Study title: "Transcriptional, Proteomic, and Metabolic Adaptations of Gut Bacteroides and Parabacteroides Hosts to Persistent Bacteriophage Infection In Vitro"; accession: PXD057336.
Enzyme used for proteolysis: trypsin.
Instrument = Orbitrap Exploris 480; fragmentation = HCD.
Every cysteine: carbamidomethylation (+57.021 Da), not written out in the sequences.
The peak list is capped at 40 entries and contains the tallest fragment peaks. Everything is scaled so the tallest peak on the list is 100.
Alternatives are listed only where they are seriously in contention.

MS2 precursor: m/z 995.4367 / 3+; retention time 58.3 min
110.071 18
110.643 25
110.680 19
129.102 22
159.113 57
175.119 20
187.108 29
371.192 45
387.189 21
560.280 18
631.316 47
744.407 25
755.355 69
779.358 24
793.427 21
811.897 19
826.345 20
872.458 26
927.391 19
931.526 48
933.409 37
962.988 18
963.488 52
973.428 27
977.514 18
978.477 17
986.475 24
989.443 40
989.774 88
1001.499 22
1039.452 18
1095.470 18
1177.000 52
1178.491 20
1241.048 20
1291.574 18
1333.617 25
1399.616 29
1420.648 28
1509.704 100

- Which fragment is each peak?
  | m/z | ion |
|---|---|
| 175.119 | y1 |
| 560.280 | y5 |
| 631.316 | y6 |
| 744.407 | y7 |
| 872.458 | y8 |
| 1001.499 | y9 |
| 1333.617 | y12 |
| 1420.648 | y13 |
| 779.358 | y14 2+ |
| 973.428 | y17 2+ |
| 1095.470 | y19 2+ |
| 1177.000 | y20 2+ |
| 1241.048 | y21 2+ |
| 1291.574 | y22 2+ |
| 1399.616 | y24 2+ |
| 933.409 | y24 3+ |
| 187.108 | b2 |
| 1039.452 | b9 |
| 826.345 | b14 2+ |
| 159.113 | a2 |
| 989.443 | precursor-H2O 3+ |
| 989.774 | precursor-NH3 3+ |
| 371.192 | int(EQI) |
| 110.071 | immonium H |

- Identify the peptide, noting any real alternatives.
  - SVSETKYEDLCDHSSNMEQIAANAER	0.99